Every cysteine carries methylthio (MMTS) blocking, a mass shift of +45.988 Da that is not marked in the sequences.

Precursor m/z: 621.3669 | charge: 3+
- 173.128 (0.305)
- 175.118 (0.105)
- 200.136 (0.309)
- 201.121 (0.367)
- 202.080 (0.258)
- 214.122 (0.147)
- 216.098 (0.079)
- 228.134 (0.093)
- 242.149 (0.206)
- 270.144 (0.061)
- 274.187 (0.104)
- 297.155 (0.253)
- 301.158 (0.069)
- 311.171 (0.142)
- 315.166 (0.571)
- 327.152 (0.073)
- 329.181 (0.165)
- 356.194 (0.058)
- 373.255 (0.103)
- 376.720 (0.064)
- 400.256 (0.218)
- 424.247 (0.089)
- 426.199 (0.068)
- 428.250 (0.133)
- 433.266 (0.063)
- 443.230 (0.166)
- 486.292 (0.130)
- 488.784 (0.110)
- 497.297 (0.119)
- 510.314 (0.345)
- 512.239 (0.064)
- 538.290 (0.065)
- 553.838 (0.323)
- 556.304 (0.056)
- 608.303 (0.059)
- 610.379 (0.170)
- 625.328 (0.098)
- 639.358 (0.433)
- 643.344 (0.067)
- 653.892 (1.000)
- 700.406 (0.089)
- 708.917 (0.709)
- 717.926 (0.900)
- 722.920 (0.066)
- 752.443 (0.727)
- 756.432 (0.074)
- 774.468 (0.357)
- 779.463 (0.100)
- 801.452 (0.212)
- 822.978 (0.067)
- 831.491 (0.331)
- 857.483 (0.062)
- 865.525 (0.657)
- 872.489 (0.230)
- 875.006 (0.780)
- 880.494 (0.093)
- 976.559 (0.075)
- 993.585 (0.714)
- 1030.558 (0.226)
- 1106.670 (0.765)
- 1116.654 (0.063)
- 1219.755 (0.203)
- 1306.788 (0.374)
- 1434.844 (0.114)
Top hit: ISNIQSILQILEHVVR, probability 99%
PTMs: none
Share of listed intensity explained: 84%
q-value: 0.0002
Neutral mass: 1861.079 Da
Residues the ladder does not order: none
Fragment assignments:
y11²⁺ 653.892
y12²⁺ 717.926
y15²⁺ 875.006
y9 1106.670
y6 752.443
y8 993.585
y12-H2O²⁺ 708.917
y7 865.525
b3 315.166
y5 639.358
y11 1306.788
b2 201.121
y13²⁺ 774.468
y4 510.314
y14²⁺ 831.491
y9²⁺ 553.838
a2 173.128
internal SN 202.080
b3-H2O 297.155
a4 400.256
internal IQ 242.149
y10 1219.755
y10²⁺ 610.379
internal IQS 329.181
internal IQS-H2O 311.171
b4 428.250
y8²⁺ 497.297
y12 1434.844
y8-NH3²⁺ 488.784
y1 175.118
y2 274.187
y3 373.255
b6-H2O 625.328
internal NI 228.134
internal QS 216.098
y8-NH3 976.559
b7 756.432
b6 643.344
y14-NH3²⁺ 822.978
y6²⁺ 376.720
y7²⁺ 433.266
internal NIQ 356.194
b5 556.304

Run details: Taxon: Paramecium triaurelia. The protease here was trypsin. Spectrometer: LTQ Orbitrap Elite.